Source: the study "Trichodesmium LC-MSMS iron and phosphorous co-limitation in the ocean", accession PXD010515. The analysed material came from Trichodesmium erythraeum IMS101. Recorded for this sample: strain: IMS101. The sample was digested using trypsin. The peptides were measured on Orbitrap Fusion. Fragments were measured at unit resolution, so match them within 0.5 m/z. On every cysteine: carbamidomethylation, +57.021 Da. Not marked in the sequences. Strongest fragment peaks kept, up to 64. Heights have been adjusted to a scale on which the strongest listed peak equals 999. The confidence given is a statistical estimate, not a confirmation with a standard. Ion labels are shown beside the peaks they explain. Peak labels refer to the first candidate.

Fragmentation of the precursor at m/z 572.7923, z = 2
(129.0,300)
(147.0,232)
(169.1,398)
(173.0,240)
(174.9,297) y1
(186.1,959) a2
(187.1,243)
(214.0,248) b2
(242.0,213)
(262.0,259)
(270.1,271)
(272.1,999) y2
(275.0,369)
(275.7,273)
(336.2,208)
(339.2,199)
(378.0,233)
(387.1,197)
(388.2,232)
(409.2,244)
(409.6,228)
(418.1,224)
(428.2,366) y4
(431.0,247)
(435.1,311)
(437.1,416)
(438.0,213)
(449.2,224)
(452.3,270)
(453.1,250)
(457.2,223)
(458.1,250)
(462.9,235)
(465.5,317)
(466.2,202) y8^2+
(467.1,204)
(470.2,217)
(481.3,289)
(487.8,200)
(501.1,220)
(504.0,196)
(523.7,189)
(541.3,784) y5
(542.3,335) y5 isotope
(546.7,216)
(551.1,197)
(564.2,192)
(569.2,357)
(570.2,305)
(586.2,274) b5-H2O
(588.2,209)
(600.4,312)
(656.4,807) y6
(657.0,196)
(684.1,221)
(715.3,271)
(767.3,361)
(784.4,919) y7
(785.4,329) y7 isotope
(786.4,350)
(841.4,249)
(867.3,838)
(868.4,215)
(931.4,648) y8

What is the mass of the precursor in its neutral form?
1143.570 Da, where the mass equals 2 times (m/z − 1.00728).

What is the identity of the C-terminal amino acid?
Arginine [R].

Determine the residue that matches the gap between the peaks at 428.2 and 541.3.
Delta = 113.1; match: leucine or isoleucine (L/I) (residue mass 113.1).

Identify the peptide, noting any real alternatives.
NVM[Oxidation]QDLGVPR
Probability: 0.99